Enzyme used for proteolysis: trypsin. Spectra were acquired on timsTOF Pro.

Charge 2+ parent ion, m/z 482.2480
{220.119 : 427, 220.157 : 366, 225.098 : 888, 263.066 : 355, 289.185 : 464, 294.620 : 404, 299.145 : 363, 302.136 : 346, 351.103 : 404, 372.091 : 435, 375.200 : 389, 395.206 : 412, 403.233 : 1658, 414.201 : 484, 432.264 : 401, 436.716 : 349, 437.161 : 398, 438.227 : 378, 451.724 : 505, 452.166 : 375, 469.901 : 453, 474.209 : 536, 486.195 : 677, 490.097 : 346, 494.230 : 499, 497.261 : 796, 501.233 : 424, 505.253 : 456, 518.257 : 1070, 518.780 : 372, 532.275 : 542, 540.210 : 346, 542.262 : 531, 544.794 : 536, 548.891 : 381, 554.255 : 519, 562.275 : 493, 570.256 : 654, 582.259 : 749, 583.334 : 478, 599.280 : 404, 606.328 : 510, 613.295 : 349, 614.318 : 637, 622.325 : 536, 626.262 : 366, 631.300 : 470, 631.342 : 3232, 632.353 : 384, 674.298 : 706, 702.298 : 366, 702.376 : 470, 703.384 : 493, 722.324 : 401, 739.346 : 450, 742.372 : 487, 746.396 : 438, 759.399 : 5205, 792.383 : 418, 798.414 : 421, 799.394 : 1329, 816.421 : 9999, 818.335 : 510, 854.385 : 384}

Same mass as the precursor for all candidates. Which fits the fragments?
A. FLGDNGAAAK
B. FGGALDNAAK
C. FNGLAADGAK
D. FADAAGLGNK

Choice B (FGGALDNAAK). Ion matches (b and y): 2 for A, 7 for B, 3 for C and 1 for D.

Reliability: very high
Peaks accounted for: y9+ (816.42); y8+ (759.40); y6+ (631.34); y4+ (403.23); y9-NH3+ (799.39); y5+ (518.26); y6-NH3+ (614.32); y8-NH3+ (742.37); ALDN internal (414.20); y7+ (702.38); y3+ (289.19); y5-NH3+ (501.23); y9-H2O+ (798.41)